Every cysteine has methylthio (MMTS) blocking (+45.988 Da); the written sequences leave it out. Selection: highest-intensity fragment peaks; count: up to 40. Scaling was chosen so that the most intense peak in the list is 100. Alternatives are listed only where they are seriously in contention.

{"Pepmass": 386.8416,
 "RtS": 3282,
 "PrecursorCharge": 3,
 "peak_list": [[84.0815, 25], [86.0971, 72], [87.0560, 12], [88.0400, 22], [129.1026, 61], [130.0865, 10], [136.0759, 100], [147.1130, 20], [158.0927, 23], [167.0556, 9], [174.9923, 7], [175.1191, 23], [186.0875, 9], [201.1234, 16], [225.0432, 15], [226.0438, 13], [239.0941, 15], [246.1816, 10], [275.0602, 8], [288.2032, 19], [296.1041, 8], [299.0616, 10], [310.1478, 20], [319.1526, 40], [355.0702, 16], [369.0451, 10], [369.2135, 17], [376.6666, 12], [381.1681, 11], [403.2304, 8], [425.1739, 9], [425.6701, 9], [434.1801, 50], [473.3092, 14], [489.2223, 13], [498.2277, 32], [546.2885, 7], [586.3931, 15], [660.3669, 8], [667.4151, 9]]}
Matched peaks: {"y1+ +R": 175.1191, "y2+ +L": 288.2032, "y5++ +PVD[Cation:Ca]": 319.1526, "y6++ +D": 376.6666, "y7++ +D": 434.1801, "y8++ +K": 498.2277, "y1-NH3+": 158.0927, "y5-H2O++": 310.1478, "y7-H2O++": 425.1739, "y7-NH3++": 425.6701, "y8-H2O++": 489.2223, "precursor-NH3+++": 381.1681, "immonium K-NH3": 84.0815, "immonium L/I": 86.0971, "immonium D": 88.0400, "immonium Y": 136.0759}
First choice: YKDDPVDLR with a calcium ion in place of two protons (+37.947 Da); the site is not settled
How sure: 90%
Close rivals: none close
Source protein: Thyroid hormone receptor-associated protein 3 (THRAP3, Q9Y2W1)
Taxon: Homo sapiens
Measured neutral mass: 1157.503 Da

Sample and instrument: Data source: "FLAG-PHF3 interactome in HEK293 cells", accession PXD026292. The sample derives from Homo sapiens. Sample details: strain: HEK293T; material: cells (anti-FLAG immunoprecipitate); time: 48 h after transfection. Digest: trypsin. Setup: Q Exactive, HCD.